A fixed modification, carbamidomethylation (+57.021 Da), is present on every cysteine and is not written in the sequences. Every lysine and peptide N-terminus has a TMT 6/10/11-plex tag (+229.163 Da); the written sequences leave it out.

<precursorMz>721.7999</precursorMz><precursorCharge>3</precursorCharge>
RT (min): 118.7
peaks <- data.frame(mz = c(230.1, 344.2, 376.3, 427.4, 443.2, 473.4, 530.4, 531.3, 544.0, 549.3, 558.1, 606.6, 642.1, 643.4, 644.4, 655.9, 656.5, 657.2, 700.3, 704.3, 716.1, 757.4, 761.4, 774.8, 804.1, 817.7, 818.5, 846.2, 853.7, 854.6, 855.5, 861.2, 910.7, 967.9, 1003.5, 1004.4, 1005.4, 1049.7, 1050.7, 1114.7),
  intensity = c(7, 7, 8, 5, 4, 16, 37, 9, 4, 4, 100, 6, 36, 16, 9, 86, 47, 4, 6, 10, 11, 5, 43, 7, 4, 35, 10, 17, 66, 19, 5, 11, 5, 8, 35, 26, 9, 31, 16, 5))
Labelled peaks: 558.1 is b6++, 655.9 is b8++, 853.7 is y6+, 761.4 is b10++, 530.4 is y3+ or b3+, 817.7 is y11++ or b11++, 1049.7 is y8+, 854.6 is y6+ isotope, 846.2 is b12++, 643.4 is y4+, 473.4 is y2+, 1050.7 is y8+ isotope, 716.1 is prec-H2O+++, 861.2 is y12++, 704.3 is y9++ or b9++, 376.3 is y1+, 344.2 is b1+, 606.6 is b7++, 910.7 is y13++, 1114.7 is b6+, 427.4 is y6++, 757.4 is b5+, 443.2 is b2+
Proposed peptide: NVSNLKPVPLIGPK, probability 99%
Precursor error: +0.9 ppm | Explained intensity: 71% | Backbone bonds with an ion: 9 of 13 | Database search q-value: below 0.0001 | Protein: Saccharopine dehydrogenase-like oxidoreductase (SCCPDH, Q8NBX0) | Position in protein: 215-228 | Order not shown by the fragments: S3-L5, P9-L10, I11-G12

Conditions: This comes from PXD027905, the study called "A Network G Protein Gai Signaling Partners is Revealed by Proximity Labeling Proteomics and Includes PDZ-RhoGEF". Taxonomy: Homo sapiens. Protease for the digest: trypsin. Instrument and fragmentation method: Orbitrap Fusion, CID. MS2 resolution: low (0.5 m/z tolerance).